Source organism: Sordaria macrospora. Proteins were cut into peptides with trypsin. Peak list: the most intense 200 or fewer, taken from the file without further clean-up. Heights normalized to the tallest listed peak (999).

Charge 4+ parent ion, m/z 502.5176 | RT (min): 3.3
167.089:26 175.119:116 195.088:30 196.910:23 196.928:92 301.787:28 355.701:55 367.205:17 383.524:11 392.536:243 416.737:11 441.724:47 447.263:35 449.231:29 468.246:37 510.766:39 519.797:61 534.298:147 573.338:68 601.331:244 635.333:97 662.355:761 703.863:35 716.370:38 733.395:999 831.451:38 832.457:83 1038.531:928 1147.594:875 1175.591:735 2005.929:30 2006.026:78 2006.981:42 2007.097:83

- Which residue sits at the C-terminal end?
  Arginine, i.e. R.

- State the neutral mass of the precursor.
  2006.041 Da; that is (m/z − 1.00728) times 4.

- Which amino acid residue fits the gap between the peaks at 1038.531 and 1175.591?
  Gap 137.060: histidine (H), residue mass 137.059.

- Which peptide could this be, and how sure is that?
  ERTTLHGSVGHVAGASSGKR (prob. 99%)

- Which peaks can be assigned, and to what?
  175.119 y1 | 195.088 int(HG) | 367.205 y8^2 | 392.536 b11^3 | 416.737 y9^2 | 441.724 b8^2 | 447.263 y4 | 449.231 b13^3 | 468.246 b14^3 | 510.766 b10-18^2 | 534.298 y5 | 573.338 a5 | 601.331 b5 | 635.333 y14^2 | 662.355 y7 | 703.863 y15^2 | 716.370 y8-17 | 733.395 y8 | 832.457 y9 | 1038.531 b10 | 1147.594 a11 | 1175.591 b11